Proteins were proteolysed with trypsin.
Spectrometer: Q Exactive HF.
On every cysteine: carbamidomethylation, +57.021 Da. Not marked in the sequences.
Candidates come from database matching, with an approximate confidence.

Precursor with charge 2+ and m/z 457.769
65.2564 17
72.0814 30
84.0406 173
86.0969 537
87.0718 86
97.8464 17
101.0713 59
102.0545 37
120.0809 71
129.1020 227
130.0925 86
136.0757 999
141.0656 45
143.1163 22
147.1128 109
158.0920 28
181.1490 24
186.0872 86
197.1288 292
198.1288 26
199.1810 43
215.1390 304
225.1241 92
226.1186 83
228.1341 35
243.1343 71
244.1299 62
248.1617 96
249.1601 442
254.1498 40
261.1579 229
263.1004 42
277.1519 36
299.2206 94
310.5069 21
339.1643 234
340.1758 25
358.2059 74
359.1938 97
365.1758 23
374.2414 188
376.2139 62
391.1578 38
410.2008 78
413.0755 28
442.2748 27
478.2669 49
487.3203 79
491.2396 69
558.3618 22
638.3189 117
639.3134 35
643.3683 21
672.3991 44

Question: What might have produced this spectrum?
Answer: ELNAILNK - 0.99

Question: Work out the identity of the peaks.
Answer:
147.1128,y1
261.1579,y2
374.2414,y3
487.3203,y4
558.3618,y5
672.3991,y6
243.1343,b2
129.1020,y1-H2O
244.1299,y2-NH3
225.1241,b2-H2O
339.1643,b3-H2O
410.2008,b4-H2O
102.0545,a1
215.1390,a2
86.0969,L/I immonium

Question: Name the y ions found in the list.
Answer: y1, y2, y3, y4, y5 and y6.